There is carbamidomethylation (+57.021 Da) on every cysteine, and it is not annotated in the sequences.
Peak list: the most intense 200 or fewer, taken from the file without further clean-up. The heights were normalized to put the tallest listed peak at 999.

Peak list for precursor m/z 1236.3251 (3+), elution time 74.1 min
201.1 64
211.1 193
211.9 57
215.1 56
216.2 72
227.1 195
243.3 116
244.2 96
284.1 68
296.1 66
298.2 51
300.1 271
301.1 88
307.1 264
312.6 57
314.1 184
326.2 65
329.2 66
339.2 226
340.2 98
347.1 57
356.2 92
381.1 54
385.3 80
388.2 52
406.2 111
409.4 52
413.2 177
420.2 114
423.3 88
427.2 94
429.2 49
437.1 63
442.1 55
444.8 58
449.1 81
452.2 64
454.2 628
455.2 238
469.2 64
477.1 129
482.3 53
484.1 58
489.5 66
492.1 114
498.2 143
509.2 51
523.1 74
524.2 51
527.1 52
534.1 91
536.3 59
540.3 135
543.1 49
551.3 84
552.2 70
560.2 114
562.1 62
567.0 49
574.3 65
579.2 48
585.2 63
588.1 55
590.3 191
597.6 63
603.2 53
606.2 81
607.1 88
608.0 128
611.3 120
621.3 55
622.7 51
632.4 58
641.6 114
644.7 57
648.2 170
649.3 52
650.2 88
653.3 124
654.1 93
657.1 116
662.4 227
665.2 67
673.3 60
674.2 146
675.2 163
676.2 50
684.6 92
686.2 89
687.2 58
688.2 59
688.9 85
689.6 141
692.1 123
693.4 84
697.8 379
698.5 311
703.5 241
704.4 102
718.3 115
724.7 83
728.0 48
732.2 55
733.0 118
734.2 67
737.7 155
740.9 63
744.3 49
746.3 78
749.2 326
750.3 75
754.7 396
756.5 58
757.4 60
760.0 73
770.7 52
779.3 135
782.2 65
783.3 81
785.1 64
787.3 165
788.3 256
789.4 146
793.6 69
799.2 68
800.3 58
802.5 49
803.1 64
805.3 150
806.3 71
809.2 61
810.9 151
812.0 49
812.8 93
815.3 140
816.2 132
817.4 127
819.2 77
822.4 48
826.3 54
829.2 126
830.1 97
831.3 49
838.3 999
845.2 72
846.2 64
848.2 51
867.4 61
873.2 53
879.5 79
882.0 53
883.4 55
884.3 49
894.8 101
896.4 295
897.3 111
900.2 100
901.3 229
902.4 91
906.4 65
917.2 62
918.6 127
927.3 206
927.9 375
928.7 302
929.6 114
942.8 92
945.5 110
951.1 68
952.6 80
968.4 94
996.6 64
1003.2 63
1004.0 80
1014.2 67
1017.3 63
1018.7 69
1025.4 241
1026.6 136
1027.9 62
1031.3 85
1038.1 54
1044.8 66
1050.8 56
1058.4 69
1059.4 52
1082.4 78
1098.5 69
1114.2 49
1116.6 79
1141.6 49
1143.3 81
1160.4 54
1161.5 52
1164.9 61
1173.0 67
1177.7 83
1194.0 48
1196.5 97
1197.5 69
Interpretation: LSLYTNLLYNQALLIEGLPIQDPVEFTNNICK (confidence 0.99)
Formula: C169H268N40O51S
Calculated mass: 3705.9328 Da
Backbone bonds with an ion: 11 of 31
From protein: Chaperone protein HtpG (htpG, P46208)
Species: Bacillus subtilis
Precursor neutral mass: 3705.953 Da
Order not fixed by the main ion series: L1-S2, Y4-A12, L13-L18, P19-V24, C31-K32
Assignments: 838.3: y14^2, 697.8: b12^2, 749.2: y6, 896.4: y7, 307.1: y2, 1025.4: y8, 314.1: b3, 648.2: y5, 787.3: b7-18, 675.2: b6-17, 420.2: y3, 897.3: y7 13C, 534.1: y4, 750.3: y6 13C, 296.1: b3-18, 201.1: b2, 649.3: y5 13C, 676.2: b6-17 13C

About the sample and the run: Sample origin: Bacillus subtilis subsp. subtilis NCIB 3610 = ATCC 6051 = DSM 10. Proteins were proteolysed with trypsin. The fragments were produced by HCD. Low-resolution MS/MS; allow 0.5 m/z on fragment masses.